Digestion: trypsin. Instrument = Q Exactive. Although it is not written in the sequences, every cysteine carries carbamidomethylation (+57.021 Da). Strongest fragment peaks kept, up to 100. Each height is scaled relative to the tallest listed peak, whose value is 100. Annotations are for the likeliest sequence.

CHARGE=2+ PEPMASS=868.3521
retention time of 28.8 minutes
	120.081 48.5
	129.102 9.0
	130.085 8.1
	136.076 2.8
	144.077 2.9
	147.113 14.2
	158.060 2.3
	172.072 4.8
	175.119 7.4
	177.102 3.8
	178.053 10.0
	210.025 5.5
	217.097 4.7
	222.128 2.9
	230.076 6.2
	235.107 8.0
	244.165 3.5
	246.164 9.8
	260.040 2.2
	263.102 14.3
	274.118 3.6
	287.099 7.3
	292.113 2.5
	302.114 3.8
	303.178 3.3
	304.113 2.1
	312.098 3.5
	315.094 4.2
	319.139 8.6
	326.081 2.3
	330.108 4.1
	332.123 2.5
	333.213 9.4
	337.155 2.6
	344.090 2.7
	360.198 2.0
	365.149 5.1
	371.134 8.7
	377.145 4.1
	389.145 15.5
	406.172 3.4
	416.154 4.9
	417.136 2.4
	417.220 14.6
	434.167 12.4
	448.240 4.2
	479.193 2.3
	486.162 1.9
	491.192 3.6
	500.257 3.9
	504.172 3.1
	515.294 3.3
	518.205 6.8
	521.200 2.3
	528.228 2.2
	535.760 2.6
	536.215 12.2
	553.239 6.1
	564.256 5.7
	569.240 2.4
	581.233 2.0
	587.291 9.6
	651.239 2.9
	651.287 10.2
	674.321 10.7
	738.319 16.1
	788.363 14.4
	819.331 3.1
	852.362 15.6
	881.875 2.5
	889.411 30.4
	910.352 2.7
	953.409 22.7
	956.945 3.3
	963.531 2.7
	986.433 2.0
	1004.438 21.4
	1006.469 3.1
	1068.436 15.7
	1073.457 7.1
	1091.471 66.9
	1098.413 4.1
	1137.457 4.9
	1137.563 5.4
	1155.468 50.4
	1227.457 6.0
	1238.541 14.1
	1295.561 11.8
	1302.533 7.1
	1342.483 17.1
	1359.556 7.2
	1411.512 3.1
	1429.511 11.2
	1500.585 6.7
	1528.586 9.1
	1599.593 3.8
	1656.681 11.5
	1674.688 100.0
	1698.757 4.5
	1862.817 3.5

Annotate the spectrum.
175.119 [y1] | 303.178 [y3] | 360.198 [y4] | 417.220 [y5] | 564.256 [y6] | 651.287 [y7] | 738.319 [y8] | 852.362 [y9] | 953.409 [y10] | 1068.436 [y11] | 1155.468 [y12] | 1302.533 [y13] | 1359.556 [y14] | 263.102 [b2] | 377.145 [b3] | 434.167 [b4] | 581.233 [b5] | 500.257 [y6-CH4SO] | 587.291 [y7-CH4SO] | 674.321 [y8-CH4SO] | 788.363 [y9-CH4SO] | 889.411 [y10-CH4SO] | 1004.438 [y11-CH4SO] | 1091.471 [y12-CH4SO] | 1137.457 [y12-H2O] | 1238.541 [y13-CH4SO] | 1295.561 [y14-CH4SO] | 416.154 [b4-H2O] | 417.136 [b4-NH3] | 651.239 [b6-NH3] | 235.107 [a2] | 406.172 [a4] | 553.239 [a5] | 172.072 [int GGG] | 287.099 [int DNG] | 304.113 [int SDT] | 319.139 [int NGF] | 120.081 [Imm-F]

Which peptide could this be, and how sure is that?
FDNGFSDTNSSM[+15.9949]GGGAR (99%)

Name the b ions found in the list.
b2, b3, b4 and b5.

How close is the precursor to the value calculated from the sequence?
That is an error of -0.4 ppm, since the calculated m/z is 868.3525.

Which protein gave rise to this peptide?
Coatomer subunit delta (LOC112273476, A0A2K1IVG4, Physcomitrium patens), residues 192 to 208.

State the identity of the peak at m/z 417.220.
m/z 417.220 corresponds to y5, i.e. the last 5 residues (GGGAR), charge 1+.